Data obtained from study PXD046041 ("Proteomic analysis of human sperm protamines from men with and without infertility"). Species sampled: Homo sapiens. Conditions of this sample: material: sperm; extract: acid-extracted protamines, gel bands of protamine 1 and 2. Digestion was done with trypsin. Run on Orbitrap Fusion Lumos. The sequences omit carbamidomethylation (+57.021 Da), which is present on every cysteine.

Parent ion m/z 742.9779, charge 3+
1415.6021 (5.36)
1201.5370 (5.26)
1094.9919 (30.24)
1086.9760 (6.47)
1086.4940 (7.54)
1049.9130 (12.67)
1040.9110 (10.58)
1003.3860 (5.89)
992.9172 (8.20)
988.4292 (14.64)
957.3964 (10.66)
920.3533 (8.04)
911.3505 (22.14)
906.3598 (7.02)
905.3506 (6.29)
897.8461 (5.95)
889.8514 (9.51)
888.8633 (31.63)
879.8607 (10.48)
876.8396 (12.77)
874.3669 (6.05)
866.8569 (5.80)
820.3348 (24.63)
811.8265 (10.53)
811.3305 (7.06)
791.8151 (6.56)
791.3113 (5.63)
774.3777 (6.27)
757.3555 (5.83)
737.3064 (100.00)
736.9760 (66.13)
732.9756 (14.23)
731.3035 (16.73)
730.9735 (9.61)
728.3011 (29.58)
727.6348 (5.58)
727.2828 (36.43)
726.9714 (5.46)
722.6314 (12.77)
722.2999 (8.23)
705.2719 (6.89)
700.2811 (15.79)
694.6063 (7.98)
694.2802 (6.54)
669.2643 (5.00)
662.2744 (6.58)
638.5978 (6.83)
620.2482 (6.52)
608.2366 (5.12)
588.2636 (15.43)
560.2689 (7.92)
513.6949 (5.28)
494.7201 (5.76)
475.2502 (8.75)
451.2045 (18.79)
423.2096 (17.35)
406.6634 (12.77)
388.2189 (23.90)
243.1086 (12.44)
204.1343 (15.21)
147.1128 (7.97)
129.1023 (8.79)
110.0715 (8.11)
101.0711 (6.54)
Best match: GGQAHHGTQNPSQDQGNSPSGK, carrying a calcium ion in place of two protons (+37.947 Da) at an undetermined site
Match confidence: 90%
Protein match: Semenogelin-2 (SEMG2, Q02383)
Location: 132-153
Observed mass: 2225.912 Da
Peak labels:
101.07 → Imm-Q
110.07 → Imm-H
129.10 → y1-H2O+
147.11 → y1+
204.13 → y2+
243.11 → b3+
388.22 → y4+
423.21 → a5+
451.20 → b5+
475.25 → y5+
494.72 → b10++
560.27 → a6+
588.26 → b6+
620.25 → y12++
662.27 → y19+++
727.28 → b14++
736.98 → prec-H2O+++
737.31 → prec-NH3+++
774.38 → y8+
791.31 → b15++
791.82 → b15++ isotope
811.33 → y16-H2O++
811.83 → y16-NH3++
820.33 → y16++
876.84 → b17++
879.86 → y17-H2O++
888.86 → y17++
911.35 → b18-H2O++
920.35 → b18++
957.40 → y18++
988.43 → b10+
992.92 → y19++
1003.39 → b20-H2O++
1040.91 → b21++